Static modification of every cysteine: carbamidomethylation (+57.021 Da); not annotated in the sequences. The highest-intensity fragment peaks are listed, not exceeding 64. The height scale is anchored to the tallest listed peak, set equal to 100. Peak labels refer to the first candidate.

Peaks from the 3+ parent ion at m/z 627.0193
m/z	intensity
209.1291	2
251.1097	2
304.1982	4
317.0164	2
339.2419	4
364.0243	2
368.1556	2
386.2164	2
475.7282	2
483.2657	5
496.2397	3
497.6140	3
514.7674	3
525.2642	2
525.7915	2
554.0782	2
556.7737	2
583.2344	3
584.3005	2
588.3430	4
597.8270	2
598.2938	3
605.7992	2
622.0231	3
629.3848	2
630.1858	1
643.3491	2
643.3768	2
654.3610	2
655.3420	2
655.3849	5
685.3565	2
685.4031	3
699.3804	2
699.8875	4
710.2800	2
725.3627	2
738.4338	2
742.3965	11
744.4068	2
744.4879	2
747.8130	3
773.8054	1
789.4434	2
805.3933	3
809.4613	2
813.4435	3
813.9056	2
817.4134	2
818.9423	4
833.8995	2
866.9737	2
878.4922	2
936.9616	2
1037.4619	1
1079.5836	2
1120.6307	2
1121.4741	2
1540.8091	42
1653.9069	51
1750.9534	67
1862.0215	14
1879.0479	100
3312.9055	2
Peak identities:
mz,ion
588.3430,y5
685.4031,y6
1540.8091,y15
1653.9069,y16
1750.9534,y17
339.2419,b3
742.3965,b8
813.4435,b9
597.8270,b12²⁺
738.4338,b15²⁺
386.2164,y3-H2O
1120.6307,y10-NH3
818.9423,y16-NH3²⁺
866.9737,y17-H2O²⁺
209.1291,b2-NH3
1879.0479,precursor
Assignment: KPLGSSTAAPQRPIATQR - 90%
Mods: none
Chemical formula: C80H139N27O25
Residues whose order the peaks leave open: G4-A8, P10-R12, I14-A15, T16-R18

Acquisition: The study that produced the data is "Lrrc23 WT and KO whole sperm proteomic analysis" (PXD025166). Sample organism: Mus musculus. Sperm lysed in 6 M urea, methanol-chloroform precipitation, Rapigest, DTT reduction, iodoacetamide alkylation, in-solution trypsin digestion, C18 tip cleanup; nanoLC C18 18-min gradient on timsTOF Pro, positive mode. The sample: material: sperm; genotype: wild type; extract: urea lysate, trypsin digest. The sample was digested using trypsin. Acquisition was done on timsTOF Pro.